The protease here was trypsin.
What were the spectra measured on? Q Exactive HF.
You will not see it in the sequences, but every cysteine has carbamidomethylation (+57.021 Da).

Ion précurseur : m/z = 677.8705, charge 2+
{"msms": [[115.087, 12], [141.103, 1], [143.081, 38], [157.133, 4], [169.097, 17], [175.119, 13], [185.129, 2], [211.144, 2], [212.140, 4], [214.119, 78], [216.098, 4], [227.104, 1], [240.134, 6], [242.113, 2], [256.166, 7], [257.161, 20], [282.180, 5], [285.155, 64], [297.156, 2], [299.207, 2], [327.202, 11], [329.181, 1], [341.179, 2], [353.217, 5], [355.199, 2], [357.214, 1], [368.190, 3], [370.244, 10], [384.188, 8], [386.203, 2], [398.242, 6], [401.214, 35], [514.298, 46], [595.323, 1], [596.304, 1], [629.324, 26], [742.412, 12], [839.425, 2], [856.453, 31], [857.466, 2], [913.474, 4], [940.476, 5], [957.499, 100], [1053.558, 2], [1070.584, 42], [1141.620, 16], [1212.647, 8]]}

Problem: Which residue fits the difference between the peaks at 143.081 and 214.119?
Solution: Gap 71.038: alanine (A), residue mass 71.037.

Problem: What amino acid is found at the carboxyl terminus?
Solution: Arginine, i.e. R.

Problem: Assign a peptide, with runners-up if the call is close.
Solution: AAAAITNLDLPER (very high)

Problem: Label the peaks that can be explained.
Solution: 175.12 [y1]; 401.21 [y3]; 514.30 [y4]; 629.32 [y5]; 742.41 [y6]; 856.45 [y7]; 957.50 [y8]; 1070.58 [y9]; 1141.62 [y10]; 1212.65 [y11]; 143.08 [b2]; 214.12 [b3]; 285.16 [b4]; 398.24 [b5]; 384.19 [y3-NH3]; 839.43 [y7-NH3]; 940.48 [y8-NH3]; 1053.56 [y9-NH3]; 595.32 [b7-H2O]; 596.30 [b7-NH3]; 115.09 [a2]; 257.16 [a4]; 370.24 [a5]; 157.13 [int(AI-CO)]; 185.13 [int(AI)]; 211.14 [int(LP)]; 216.10 [int(TN)]; 227.10 [int(PE)]; 256.17 [int(AAI)]; 327.20 [int(AAAI)]; 329.18 [int(ITN)]; 357.21 [int(AAIT)]

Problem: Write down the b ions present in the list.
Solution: b2, b3, b4 and b5.

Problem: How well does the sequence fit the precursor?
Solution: Theoretical m/z 677.8699; mass error +0.9 ppm.

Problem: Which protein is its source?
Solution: Uncharacterized protein (F6W70_02645, A0AAD3X4K1, Microbacterium maritypicum), residues 221 to 233; the same sequence is also encoded elsewhere (other genes: 1).

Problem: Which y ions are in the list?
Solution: y1, y3, y4, y5, y6, y7, y8, y9, y10 and y11.